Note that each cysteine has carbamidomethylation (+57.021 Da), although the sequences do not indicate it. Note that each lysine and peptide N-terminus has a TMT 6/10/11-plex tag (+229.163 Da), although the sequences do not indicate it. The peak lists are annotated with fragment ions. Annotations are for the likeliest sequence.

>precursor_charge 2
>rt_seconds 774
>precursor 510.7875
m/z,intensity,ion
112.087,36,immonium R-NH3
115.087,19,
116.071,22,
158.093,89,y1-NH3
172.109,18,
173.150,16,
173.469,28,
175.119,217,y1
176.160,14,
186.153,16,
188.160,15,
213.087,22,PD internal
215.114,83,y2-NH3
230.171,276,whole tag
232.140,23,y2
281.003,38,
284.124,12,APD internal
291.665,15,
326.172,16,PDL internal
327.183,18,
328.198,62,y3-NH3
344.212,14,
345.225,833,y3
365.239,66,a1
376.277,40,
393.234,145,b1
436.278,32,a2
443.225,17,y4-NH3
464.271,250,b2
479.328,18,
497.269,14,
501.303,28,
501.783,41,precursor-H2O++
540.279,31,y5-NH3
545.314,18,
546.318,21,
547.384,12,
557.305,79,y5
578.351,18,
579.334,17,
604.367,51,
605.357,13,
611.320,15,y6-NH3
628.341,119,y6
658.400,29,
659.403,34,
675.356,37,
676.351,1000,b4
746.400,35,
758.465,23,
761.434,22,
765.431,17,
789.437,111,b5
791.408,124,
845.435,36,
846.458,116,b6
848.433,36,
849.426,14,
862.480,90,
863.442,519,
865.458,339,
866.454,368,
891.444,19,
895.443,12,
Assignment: YAPDLGR (0.95)
Mods: only the fixed ones
Matched intensity: 62%
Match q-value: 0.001
Precursor neutral mass: 1019.560 Da
Peptide ends: one end was not made by the enzyme

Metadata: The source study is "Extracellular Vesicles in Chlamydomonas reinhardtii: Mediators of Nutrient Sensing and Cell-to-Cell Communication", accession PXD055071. The sample was taken from Chlamydomonas reinhardtii. The sample: material: extracellular vesicles from culture medium. Digestion was done with trypsin. Measured on Orbitrap Fusion (HCD).